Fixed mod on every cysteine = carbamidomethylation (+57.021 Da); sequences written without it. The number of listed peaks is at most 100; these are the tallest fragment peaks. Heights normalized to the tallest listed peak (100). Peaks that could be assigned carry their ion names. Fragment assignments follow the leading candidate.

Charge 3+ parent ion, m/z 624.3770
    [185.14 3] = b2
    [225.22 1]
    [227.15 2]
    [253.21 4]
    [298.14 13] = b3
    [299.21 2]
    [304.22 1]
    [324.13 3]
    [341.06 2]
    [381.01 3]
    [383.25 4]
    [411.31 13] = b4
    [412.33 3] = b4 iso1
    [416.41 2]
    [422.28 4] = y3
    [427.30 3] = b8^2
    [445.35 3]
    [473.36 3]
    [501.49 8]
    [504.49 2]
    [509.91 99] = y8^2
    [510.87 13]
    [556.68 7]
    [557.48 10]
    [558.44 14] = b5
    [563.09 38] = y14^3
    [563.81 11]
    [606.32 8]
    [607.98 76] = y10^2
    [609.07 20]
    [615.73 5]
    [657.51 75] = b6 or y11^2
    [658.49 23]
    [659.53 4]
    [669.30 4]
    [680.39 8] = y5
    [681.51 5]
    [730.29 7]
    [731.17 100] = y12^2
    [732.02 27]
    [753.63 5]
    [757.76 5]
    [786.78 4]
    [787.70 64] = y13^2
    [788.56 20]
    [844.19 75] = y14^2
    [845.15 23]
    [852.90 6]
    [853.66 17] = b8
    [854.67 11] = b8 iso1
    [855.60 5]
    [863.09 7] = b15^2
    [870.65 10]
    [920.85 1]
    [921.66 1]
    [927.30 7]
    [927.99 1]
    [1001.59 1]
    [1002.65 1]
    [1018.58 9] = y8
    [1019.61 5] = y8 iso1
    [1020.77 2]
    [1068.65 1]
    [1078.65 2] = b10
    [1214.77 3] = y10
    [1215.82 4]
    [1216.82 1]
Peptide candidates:
- AIIIFVPVPQLK[Carbamyl]SFQK (confidence 65%)
Neutral mass: 1870.109 Da

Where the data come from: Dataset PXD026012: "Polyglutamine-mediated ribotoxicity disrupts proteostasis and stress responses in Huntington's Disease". Species listed for the study: Homo sapiens and Mus musculus. The sample: method: CID, ion trap MS/MS peak list (MaxQuant). The protease used was trypsin. MS2 resolution: low (0.5 m/z tolerance).